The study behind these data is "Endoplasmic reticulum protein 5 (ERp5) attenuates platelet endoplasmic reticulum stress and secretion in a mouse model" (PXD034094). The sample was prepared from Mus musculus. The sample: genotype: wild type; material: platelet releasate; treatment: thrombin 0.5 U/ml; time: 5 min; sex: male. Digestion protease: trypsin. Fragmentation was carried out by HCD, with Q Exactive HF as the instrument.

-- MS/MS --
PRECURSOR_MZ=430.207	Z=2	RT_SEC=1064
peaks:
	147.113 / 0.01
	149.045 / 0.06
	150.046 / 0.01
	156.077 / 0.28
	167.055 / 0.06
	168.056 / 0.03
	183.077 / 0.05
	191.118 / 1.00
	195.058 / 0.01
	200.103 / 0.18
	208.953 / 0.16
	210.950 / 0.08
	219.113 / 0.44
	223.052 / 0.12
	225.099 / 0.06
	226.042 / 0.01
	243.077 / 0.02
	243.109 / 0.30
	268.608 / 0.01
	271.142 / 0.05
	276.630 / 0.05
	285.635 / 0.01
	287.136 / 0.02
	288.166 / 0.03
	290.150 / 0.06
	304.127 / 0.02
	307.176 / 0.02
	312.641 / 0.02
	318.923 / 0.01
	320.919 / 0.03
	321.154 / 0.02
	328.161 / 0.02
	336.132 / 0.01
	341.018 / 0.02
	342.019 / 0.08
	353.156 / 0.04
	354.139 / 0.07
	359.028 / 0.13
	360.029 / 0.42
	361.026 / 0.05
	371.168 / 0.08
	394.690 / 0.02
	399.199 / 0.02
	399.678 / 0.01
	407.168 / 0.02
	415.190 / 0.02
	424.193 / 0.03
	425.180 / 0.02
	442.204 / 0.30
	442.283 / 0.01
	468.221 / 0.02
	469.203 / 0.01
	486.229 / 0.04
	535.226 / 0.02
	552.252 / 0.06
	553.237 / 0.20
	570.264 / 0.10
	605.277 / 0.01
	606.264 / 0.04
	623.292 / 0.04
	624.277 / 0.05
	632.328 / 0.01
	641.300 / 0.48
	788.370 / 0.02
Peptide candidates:
1. AFAQAQSH, probability 0.99
Molecular formula: C37H54N12O12
Calculated mass: 858.3984 Da
Intensity explained: 71%
Backbone bonds with an ion: 7 of 7
Protein: Pregnancy zone protein (Pzp, Q61838)
Protein positions: 1061-1068
Taxon: Mus musculus
Termini: one end was not made by the enzyme
Order not shown by the fragments: none
Explained peaks:
- y1, 156.077
- a2, 191.118
- int(AQ), 200.103
- b2, 219.113
- y2-H2O, 225.099
- y2, 243.109
- int(AQA), 271.142
- y5-H2O^2, 276.630
- y5^2, 285.635
- int(AQS), 287.136
- b3, 290.150
- y6-NH3^2, 312.641
- y6^2, 321.154
- int(QAQ), 328.161
- y3-H2O, 353.156
- y3-NH3, 354.139
- y3, 371.168
- y7^2, 394.690
- int(AQAQ), 399.199
- int(QAQS), 415.190
- y4-H2O, 424.193
- y4-NH3, 425.180
- y4, 442.204
- y5-H2O, 552.252
- y5-NH3, 553.237
- y5, 570.264
- y6-H2O, 623.292
- y6-NH3, 624.277
- y6, 641.300
- y7, 788.370